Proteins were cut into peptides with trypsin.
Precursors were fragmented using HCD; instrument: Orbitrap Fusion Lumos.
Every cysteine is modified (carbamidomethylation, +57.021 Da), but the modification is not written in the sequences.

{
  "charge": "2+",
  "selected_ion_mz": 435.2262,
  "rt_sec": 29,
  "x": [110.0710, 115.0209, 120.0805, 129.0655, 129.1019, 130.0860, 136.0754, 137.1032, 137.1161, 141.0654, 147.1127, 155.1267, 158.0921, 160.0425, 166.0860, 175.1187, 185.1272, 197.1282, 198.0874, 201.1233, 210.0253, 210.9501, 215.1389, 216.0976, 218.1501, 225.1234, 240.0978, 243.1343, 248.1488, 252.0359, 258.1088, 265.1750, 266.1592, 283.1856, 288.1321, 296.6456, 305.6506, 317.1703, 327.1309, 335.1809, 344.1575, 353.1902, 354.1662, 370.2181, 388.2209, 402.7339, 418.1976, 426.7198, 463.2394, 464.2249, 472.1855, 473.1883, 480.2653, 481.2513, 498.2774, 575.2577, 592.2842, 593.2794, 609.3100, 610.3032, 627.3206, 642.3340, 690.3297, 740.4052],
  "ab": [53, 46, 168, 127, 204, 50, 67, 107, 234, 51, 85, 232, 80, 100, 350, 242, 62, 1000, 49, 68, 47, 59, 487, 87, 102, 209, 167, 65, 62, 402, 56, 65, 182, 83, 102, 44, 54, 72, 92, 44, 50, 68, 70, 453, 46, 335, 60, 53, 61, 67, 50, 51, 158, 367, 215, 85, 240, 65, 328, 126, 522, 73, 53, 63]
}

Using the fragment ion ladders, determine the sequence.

Precursor: m/z 435.2262; charge: 2+; neutral mass: 868.438 Da.

Reading the y ions from the C-terminus, with water plus a proton (19.018) as the start:
y1 155.1267: +136.1089 = K(+8.01)
y2 283.1856: +128.0589 = Q
y3 370.2181: +87.0325 = S
y4 498.2774: +128.0593 = Q
y5 627.3206: +129.0432 = E
y6 740.4052: +113.0846 = L/I
Mass difference, last y ion to MH+: 129.04 = E

The matched sequence, ELEQSQK[Label:13C(6)15N(2)], has a theoretical mass of 868.438 Da. The steps do not tell L from I, so the letters chosen there are not shown by the ladders.

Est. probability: 99%
Identified fragments:
y5 627.32
a2 215.14
y3 370.22
y4-NH3 481.25
y5-H2O 609.31
y1-H2O 137.12
y1 155.13
y4 498.28
b2-H2O 225.12
y2-NH3 266.16
y4-H2O 480.27
y2 283.19
b3-H2O 354.17
y3-NH3 353.19
y2-H2O 265.18
b2 243.13
y6 740.41
y5-NH3++ 305.65
int QSQ 344.16